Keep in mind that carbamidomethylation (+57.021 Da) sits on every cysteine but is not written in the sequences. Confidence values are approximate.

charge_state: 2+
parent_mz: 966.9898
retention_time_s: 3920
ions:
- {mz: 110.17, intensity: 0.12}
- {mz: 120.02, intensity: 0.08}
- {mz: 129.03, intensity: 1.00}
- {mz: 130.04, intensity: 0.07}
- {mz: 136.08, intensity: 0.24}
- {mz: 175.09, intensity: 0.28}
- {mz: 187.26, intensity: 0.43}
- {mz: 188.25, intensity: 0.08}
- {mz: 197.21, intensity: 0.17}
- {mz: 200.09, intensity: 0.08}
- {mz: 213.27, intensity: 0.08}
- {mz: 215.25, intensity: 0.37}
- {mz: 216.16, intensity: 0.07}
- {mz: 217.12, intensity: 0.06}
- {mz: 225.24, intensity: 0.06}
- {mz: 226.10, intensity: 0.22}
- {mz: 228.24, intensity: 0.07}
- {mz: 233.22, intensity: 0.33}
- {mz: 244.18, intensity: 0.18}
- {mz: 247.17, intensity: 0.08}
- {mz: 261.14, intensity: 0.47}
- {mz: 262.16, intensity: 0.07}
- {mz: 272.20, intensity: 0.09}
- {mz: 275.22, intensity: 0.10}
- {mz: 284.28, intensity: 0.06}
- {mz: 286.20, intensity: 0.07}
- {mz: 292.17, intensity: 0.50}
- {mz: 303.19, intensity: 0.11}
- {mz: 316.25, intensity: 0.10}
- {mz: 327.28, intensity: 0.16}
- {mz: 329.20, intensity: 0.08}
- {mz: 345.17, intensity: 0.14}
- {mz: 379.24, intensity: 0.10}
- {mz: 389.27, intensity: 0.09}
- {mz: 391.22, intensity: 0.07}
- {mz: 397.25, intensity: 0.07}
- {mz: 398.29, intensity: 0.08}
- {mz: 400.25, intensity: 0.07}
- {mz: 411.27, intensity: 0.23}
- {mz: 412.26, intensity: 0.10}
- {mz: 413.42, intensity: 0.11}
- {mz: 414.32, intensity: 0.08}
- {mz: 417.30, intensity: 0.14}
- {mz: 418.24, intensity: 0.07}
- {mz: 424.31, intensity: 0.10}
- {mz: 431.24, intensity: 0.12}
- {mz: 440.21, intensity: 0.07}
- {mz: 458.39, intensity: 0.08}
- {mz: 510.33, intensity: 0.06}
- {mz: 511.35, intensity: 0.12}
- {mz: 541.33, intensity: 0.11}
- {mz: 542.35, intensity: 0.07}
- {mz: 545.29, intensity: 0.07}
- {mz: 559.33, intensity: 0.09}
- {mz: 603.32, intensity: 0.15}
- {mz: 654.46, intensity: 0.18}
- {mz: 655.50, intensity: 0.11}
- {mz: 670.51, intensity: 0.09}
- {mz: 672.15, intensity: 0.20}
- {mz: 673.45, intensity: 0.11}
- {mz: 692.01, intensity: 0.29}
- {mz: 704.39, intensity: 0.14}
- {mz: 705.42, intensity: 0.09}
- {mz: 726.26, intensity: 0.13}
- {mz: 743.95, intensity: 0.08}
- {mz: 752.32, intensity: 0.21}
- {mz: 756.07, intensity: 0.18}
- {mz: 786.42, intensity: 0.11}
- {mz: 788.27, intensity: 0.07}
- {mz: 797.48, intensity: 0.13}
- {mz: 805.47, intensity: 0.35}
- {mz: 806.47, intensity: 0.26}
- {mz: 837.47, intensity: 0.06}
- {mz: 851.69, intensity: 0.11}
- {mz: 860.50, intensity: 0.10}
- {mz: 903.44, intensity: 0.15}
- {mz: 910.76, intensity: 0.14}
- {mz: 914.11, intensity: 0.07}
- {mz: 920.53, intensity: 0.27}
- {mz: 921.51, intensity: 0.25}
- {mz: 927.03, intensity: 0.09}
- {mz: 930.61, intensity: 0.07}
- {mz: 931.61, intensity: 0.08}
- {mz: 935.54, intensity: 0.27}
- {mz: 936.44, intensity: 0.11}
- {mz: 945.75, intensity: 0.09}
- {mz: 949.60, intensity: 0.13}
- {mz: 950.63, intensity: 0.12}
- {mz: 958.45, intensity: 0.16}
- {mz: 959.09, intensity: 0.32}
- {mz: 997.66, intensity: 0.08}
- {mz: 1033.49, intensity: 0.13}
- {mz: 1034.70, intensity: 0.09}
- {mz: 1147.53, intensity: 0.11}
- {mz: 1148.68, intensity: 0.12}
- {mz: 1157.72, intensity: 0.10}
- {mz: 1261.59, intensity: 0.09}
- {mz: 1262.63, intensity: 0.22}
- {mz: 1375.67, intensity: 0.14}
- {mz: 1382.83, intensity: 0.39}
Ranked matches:
#1 TLTDKLNNIDTTWNQR (0.99)
PTMs: none | Chemical formula: C82H133N25O29 | Monoisotopic mass: 1931.9701 Da | Bond coverage: 14 of 15 | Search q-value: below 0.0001 | Stretches of unproven order: T1-L2
Fragment ions:
mz,ion
175.09,y1
187.26,a2
197.21,b2-H2O
215.25,b2
286.20,y2-NH3
303.19,y2
316.25,b3
400.25,y3-NH3
417.30,y3
431.24,b4
541.33,b5-H2O
559.33,b5
603.32,y4
654.46,b6-H2O
704.39,y5
786.42,b7
805.47,y6
903.44,y7-NH3
920.53,y7
1033.49,y8
1147.53,y9
1261.59,y10

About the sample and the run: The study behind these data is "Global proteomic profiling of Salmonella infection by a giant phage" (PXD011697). Sample details: organism: Salmonella enterica serovar Typhimurium; material: cells; medium: M9CA medium with glucose. Peptides were generated by digestion with trypsin. Spectra from Orbitrap Fusion Lumos. Low-resolution MS/MS; allow 0.5 m/z on fragment masses.